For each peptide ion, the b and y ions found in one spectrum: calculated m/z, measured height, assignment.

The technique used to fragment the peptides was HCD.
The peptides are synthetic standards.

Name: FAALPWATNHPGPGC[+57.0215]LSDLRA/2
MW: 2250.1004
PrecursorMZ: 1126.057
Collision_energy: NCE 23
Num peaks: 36
219.113 63 b2
246.156 19 y2
290.150 299 b3
359.240 618 y3
403.234 90 b4
474.267 24 y4
561.299 25 y5
686.366 35 b6
757.403 52 b7
783.378 52 y15++
858.451 15 b8
876.418 15 y16++
889.428 28 b17++
891.435 23 y8
924.944 976 y17++
972.494 49 b9
981.486 148 y18++
988.488 91 y9
1017.005 126 y19++
1045.510 46 y10
1052.523 23 y20++
1081.534 137 b20++
1109.553 584 b10
1142.562 999 y11
1206.605 20 b11
1263.627 47 b12
1279.621 106 y12
1393.664 81 y13
1417.701 16 b14
1494.712 96 y14
1565.749 62 y15
1690.816 26 b16
1751.828 31 y16
1777.848 19 b17
1848.881 181 y17
1892.875 234 b18

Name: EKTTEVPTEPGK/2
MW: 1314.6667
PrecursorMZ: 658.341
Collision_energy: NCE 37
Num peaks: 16
147.113 113 y1
204.134 154 y2
258.145 137 b2
301.187 999 y3
359.193 94 b3
430.230 59 y4
531.277 35 y5
585.288 18 b11++
589.283 28 b5
593.819 19 y11++
628.330 597 y6
688.351 25 b6
727.398 112 y7
856.441 58 y8
957.489 91 y9
1058.536 91 y10

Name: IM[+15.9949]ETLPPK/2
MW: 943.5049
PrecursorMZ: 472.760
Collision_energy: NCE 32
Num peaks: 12
147.113 122 y1
244.166 270 y2
261.127 124 b2
341.218 999 y3
390.169 51 b3
416.218 44 y7++
454.302 63 y4
491.217 84 b4
555.350 81 y5
604.301 61 b5
684.393 312 y6
831.428 311 y7

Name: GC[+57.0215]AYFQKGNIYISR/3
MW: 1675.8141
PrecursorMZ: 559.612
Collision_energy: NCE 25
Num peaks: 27
175.119 14 y1
218.059 235 b2
262.151 27 y2
269.653 15 y4++
289.096 164 b3
326.195 7 y5++
375.235 85 y3
383.216 5 y6++
452.160 34 b4
475.775 68 y8++
513.727 22 b9++
538.298 244 y4
539.804 54 y9++
570.269 23 b10++
599.228 14 b5
613.338 423 y10++
651.382 48 y5
694.870 665 y11++
730.388 999 y12++
765.425 26 y6
810.404 14 y13++
822.447 110 y7
912.403 5 b8
950.542 60 y8
1026.446 49 b9
1078.600 12 y9
1139.530 8 b10

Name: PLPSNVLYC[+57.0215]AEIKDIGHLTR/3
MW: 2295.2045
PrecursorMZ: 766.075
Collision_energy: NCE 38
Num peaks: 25
175.119 374 y1
211.144 407 b2
276.167 89 y2
389.251 162 y3
470.272 74 y8++
526.310 97 y4
526.814 84 y9++
583.331 408 y5
591.336 35 y10++
626.854 77 y11++
696.415 999 y6
706.869 181 y12++
788.401 257 y13++
811.442 539 y7
844.943 173 y14++
894.477 80 y15++
939.537 546 y8
995.015 69 y17++
1043.541 88 y18++
1052.621 321 y9
1181.664 187 y10
1252.701 343 y11
1412.731 442 y12
1575.795 332 y13
1688.879 96 y14

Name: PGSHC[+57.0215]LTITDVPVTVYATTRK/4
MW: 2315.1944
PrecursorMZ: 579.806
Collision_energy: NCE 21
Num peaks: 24
147.113 80 y1
270.105 56 b5++
326.647 228 b6++
377.171 373 b7++
379.221 60 y10+++
433.713 243 b8++
484.237 159 b9++
505.309 41 y4
521.963 100 y14+++
539.203 36 b5
541.750 312 b10++
568.327 658 y10++
591.285 177 b11++
617.861 218 y11++
675.375 350 y12++
689.345 73 b13++
692.370 91 y18+++
725.899 999 y13++
739.410 184 y6
739.869 65 b14++
740.388 155 y20+++
753.335 133 b7
782.441 290 y14++
832.965 192 y15++

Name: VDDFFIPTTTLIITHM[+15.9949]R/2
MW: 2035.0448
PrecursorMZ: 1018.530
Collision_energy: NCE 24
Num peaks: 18
175.119 14 y1
330.130 38 b3
477.198 46 b4
560.261 74 y4
624.266 241 b5
650.358 213 y11++
673.345 55 y5
706.900 83 y12++
737.350 193 b6
780.434 20 y13++
786.429 30 y6
853.969 24 y14++
911.482 39 y15++
1000.561 25 y8
1202.656 26 y10
1299.709 999 y11
1412.793 88 y12
1559.861 36 y13

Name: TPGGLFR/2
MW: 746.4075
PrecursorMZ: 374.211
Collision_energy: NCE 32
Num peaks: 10
175.119 82 y1
199.108 58 b2
256.129 7 b3
313.151 4 b4
322.187 49 y2
323.687 967 y6++
435.271 25 y3
492.293 185 y4
549.314 999 y5
646.367 182 y6

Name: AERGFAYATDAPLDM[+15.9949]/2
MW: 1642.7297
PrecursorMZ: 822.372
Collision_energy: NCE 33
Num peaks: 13
166.053 818 y1
281.080 822 y2
357.188 65 b3
394.164 84 y3
491.217 999 y4
561.278 74 b5
562.254 118 y5
632.315 126 b6
795.378 197 b7
866.416 108 b8
967.463 62 b9
1082.490 823 b10
1153.527 310 b11

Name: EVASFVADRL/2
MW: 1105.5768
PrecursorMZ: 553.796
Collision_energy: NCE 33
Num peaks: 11
132.102 94 y1
229.118 617 b2
288.203 503 y2
300.155 106 b3
403.230 136 y3
474.267 999 y4
488.248 16 b9++
573.336 808 y5
720.404 266 y6
807.436 212 y7
878.473 252 y8

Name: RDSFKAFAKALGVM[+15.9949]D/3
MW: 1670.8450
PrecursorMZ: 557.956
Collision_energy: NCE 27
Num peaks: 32
134.045 79 y1
272.135 15 b2
281.080 455 y2
317.669 25 b5++
353.188 155 b6++
359.167 10 b3
380.149 26 y3
426.722 98 b7++
437.170 44 y4
462.240 47 b8++
484.250 10 y9++
506.236 150 b4
519.768 9 y10++
526.288 78 b9++
550.254 23 y5
561.806 92 b10++
583.816 13 y11++
618.348 206 b11++
621.291 13 y6
634.331 165 b5
646.859 127 b12++
696.393 999 b13++
700.866 9 y13++
705.368 67 b6
749.386 37 y7
769.911 52 b14++
820.423 72 y8
852.436 18 b7
923.473 19 b8
967.492 75 y9
1038.529 35 y10
1051.568 10 b9

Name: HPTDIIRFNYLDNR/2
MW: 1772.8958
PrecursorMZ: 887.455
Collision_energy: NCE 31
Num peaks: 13
175.119 89 y1
235.119 229 b2
289.162 999 y2
404.189 25 y3
451.194 42 b4
662.362 199 y10++
719.875 47 y11++
770.399 80 y12++
818.926 145 y13++
941.448 40 y7
1323.717 39 y10
1485.749 527 b12
1599.791 34 b13

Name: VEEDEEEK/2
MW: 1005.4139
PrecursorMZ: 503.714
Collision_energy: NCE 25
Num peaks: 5
147.113 80 y1
229.118 610 b2
649.268 70 y5
778.310 999 y6
907.353 623 y7

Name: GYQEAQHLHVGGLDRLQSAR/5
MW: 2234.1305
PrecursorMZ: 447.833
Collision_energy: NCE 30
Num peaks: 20
175.119 62 y1
221.092 74 b2
333.188 29 y3
349.151 19 b3
365.720 109 y6++
423.233 36 y7++
436.909 161 y12+++
461.247 27 y4
474.604 87 y13+++
479.775 28 y8++
508.286 148 y9++
520.290 315 y14+++
536.797 999 y10++
574.331 28 y5
586.331 561 y11++
586.655 162 y16+++
629.670 59 y17+++
654.860 392 y12++
711.402 132 y13++
779.932 46 y14++